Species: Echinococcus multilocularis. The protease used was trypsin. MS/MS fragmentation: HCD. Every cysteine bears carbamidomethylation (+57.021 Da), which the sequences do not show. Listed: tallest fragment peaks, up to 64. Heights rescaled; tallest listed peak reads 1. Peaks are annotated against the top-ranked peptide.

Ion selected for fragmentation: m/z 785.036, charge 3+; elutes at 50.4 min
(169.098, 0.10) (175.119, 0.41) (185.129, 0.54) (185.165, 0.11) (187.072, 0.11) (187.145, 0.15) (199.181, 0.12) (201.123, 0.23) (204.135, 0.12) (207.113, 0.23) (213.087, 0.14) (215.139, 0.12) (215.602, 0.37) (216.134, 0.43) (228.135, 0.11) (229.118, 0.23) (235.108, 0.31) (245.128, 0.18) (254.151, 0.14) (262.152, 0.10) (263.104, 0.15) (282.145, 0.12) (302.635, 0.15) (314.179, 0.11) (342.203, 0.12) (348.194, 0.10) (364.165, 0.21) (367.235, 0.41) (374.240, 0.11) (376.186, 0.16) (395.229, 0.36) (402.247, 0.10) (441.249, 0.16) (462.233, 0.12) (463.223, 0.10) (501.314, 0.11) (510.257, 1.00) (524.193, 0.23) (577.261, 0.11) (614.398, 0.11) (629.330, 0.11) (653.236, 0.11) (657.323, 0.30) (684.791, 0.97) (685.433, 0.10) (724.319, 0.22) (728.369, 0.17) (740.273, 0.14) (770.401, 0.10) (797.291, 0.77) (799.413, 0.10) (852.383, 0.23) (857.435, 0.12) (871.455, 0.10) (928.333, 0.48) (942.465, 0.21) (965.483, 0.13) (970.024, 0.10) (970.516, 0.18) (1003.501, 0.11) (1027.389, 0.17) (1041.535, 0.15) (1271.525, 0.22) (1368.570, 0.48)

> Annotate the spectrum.
204.135 [y2]; 364.165 [y3]; 524.193 [y4]; 653.236 [y5]; 740.273 [y6]; 797.291 [y7]; 928.333 [y8]; 1027.389 [y9]; 1271.525 [y11]; 1368.570 [y12]; 684.791 [y12++]; 282.145 [b3]; 395.229 [b4]; 510.257 [b5]; 657.323 [b6]; 770.401 [b7]; 857.435 [b8]; 254.151 [a3]; 367.235 [a4]; 629.330 [a6]; 201.123 [int. LS]; 216.134 [int. SK]; 229.118 [int. LD]; 245.128 [int. PF]; 263.104 [int. DF]; 342.203 [int. LLD]; 376.186 [int. LDF]; 441.249 [int. PPFV]

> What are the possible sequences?
(pyro)-QGLLDFLSKPPFVMGSECCGK 0.99
Apparently also in the isolation window: SFIPPVSEFAVDVIQFDAESR (3+), giving 175.119 [y1]; 235.108 [b2]; 262.152 [y2]; 348.194 [b3]; 462.233 [y4]; 577.261 [y5]; 852.383 [y7]